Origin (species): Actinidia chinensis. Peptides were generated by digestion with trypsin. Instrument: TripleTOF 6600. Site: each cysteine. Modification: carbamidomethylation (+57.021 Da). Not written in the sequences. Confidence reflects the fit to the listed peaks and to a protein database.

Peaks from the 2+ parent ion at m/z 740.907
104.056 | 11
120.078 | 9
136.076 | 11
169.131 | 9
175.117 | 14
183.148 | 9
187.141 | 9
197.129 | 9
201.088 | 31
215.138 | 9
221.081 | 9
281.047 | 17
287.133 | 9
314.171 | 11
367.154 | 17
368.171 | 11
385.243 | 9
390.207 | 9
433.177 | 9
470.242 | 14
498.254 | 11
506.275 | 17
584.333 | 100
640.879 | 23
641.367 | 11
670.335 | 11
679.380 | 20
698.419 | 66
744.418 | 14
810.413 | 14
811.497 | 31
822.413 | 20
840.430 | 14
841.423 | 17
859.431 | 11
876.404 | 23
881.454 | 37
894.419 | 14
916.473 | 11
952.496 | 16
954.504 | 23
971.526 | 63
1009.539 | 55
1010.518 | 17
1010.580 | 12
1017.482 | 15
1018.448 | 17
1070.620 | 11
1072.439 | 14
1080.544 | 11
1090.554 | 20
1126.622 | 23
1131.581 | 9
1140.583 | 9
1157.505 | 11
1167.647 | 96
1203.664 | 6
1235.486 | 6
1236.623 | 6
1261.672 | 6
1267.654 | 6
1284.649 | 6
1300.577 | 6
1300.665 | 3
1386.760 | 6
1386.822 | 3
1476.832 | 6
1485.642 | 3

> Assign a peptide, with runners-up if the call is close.
AELPVCLPVLVDR
How sure: 0.90
Other contenders: n/a

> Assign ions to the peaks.
y1: 175.117
y6: 698.419
y7: 811.497
y8: 971.526
y9: 1070.620
y10: 1167.647
y10++: 584.333
y11++: 640.879
b2: 201.088
b3: 314.171
b6: 670.335
y8-NH3: 954.504
PV internal: 197.129
LPVC internal: 470.242